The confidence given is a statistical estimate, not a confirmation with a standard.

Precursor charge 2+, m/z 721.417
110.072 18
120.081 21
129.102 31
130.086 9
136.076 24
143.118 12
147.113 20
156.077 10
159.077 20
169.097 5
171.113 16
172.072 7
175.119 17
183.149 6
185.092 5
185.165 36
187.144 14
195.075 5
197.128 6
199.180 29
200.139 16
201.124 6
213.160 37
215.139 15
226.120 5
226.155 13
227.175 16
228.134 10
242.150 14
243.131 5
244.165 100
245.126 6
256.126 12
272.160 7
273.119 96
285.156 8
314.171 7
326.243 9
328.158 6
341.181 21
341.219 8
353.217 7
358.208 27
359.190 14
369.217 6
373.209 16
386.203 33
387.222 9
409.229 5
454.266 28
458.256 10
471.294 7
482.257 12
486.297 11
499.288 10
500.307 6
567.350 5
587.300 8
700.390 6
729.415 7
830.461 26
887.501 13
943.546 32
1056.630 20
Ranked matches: {"TGNILITTAVVDPK": 0.50, "TGNLIITTAVVDPK": 0.50}
Leucine and isoleucine cannot be told apart here.
Matched peaks, assuming the first: y1-H2O 129.102, y1-NH3 130.086, int. AV-CO 143.118, y1 147.113, b2 159.077, int. AV 171.113, int. GN 172.072, int. IT-CO 187.144, int. IT-H2O 197.128, int. IL-CO 199.180, int. NI-CO 200.139, int. IT 215.139, y2-H2O 226.155, int. IL 227.175, int. NI 228.134, y2 244.165, a3 245.126, int. TAV 272.160, b3 273.119, int. GNI 285.156, int. VVD 314.171, y3-H2O 341.181, int. NIL 341.219, a4 358.208, y3 359.190, int. TTAV 373.209, b4 386.203, int. ITTA 387.222, a5 471.294, b5-NH3 482.257, b5 499.288, y7 729.415, y8 830.461, y9 943.546, y10 1056.630

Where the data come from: Organisms in this study: Spodoptera frugiperda and Trichoplusia ni. Sample details: strain: Sf21; material: cells; extract: tryptic peptides, high pH reversed-phase prefractionated; method: MaxQuant Andromeda peak list, HCD FTMS. The digestion used trypsin. Fragment peaks have been charge-reduced to 1+ wherever their charge could be determined.